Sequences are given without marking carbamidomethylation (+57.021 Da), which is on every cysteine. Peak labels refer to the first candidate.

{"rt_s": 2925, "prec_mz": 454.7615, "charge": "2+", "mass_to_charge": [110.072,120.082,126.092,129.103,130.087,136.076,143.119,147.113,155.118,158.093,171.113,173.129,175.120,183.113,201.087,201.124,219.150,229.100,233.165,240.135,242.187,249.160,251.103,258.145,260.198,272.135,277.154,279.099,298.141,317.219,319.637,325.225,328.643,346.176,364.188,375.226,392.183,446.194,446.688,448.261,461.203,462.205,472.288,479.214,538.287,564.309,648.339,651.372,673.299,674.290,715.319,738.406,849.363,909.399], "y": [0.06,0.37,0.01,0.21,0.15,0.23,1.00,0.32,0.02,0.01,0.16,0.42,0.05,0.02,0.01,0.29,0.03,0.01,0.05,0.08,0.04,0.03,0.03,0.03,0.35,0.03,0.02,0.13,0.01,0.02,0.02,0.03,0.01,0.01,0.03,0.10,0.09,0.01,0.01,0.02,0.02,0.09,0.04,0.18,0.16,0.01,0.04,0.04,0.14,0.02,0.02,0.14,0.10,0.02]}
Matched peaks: [(147.113, "y1"), (260.198, "y2"), (375.226, "y3"), (538.287, "y4"), (651.372, "y5"), (738.406, "y6"), (171.113, "b2"), (258.145, "b3"), (129.103, "y1-H2O"), (130.087, "y1-NH3"), (242.187, "y2-H2O"), (240.135, "b3-H2O"), (143.119, "a2"), (173.129, "int. LS-CO"), (183.113, "int. LS-H2O"), (201.124, "int. LS"), (249.160, "int. LY-CO"), (251.103, "int. YD-CO"), (277.154, "int. LY"), (279.099, "int. YD"), (346.176, "int. SLY-H2O"), (364.188, "int. SLY"), (392.183, "int. LYD"), (479.214, "int. SLYD"), (136.076, "imm(Y)")]
Putative peptide: GLSLYDIK
Match confidence: 99%
Other candidates: none
Modifications: none
Elemental formula: C42H69N9O13
Calculated mass: 907.5015 Da
Mass error: +7.7 ppm
Intensity explained: 77%
Backbone bonds with an ion: 6 of 7
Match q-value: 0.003
Residues whose order the peaks leave open: G1-L2

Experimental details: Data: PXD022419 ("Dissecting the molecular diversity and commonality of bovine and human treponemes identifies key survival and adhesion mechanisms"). The protease used was trypsin. MS used: Q Exactive.